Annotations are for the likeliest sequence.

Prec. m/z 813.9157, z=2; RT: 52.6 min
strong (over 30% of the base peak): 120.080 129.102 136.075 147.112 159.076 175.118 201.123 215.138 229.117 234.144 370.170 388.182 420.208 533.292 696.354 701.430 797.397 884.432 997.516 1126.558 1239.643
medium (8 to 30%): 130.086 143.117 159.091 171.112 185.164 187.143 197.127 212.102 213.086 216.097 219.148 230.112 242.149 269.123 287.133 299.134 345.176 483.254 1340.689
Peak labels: 147.11: y1+ +K, 234.14: y2+ +S, 420.21: y3+ +E[Carbamidomethyl], 533.29: y4+ +L, 696.35: y5+ +Y, 797.40: y6+ +T, 884.43: y7+ +S, 997.52: y8+ +L, 1126.56: y9+ +E, 1239.64: y10+ +L, 1340.69: y11+ +T, 159.08: b2+ +AS, 287.13: b3+ +Q, 388.18: b4+ +T, 129.10: y1-H2O+, 130.09: y1-NH3+, 269.12: b3-H2O+, 370.17: b4-H2O+, 483.25: b5-H2O+, 187.14: internal TL-CO, 197.13: internal TL-H2O, 201.12: internal LS, 212.10: internal QT-H2O, 215.14: internal TL, 216.10: internal SQ, 230.11: internal QT, 136.08: Imm-Y
Candidate: ASQTLELSTYLE[Carbamidomethyl]SK
Certainty: 90%
Could also be: none
Modified residues: carbamidomethylation on E12
Monoisotopic mass: 1625.8148 Da
Precursor error: +1.2 ppm
Bond coverage: 12 of 13
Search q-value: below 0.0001

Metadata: The sample is from Phaeodactylum tricornutum. The sample: material: cells. Proteolysis: trypsin. These spectra were measured on Q Exactive Plus.